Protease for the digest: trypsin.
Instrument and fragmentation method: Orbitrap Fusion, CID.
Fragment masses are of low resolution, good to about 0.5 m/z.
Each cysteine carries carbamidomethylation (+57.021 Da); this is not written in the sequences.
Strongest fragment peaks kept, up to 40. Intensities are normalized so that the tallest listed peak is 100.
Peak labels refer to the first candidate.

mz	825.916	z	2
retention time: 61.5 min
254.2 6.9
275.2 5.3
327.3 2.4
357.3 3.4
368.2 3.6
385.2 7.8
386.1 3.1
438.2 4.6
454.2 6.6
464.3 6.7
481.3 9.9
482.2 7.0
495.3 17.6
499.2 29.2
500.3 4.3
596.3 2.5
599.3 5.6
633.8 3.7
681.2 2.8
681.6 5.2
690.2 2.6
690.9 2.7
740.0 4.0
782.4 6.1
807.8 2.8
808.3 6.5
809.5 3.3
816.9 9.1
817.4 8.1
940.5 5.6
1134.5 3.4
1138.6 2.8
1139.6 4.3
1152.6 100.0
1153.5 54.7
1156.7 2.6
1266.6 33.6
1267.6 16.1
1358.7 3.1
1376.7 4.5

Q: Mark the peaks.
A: b3-H2O at 254.2; y3 at 275.2; a4 at 357.3; b4-NH3 at 368.2; b4 at 385.2; y4 at 438.2; b5-H2O at 481.3; y5 at 495.3; b5 at 499.2; b5 13C at 500.3; b6 at 596.3; y13++ at 633.8; y15++ at 740.0; y8 at 782.4; precursor-H2O++ at 816.9; y10 at 940.5; y12-H2O at 1134.5; b12-H2O at 1138.6; b12-NH3 at 1139.6; y12 at 1152.6; y12 13C at 1153.5; b12 at 1156.7; y13 at 1266.6; y13 13C at 1267.6; b14-H2O at 1358.7; b14 at 1376.7

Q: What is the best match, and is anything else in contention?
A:
1. ATVLNPDGTTSVGYAGK, 0.99

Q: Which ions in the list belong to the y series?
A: y3, y4, y5, y8, y10, y12, y13 and y15.

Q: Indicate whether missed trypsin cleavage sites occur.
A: None present.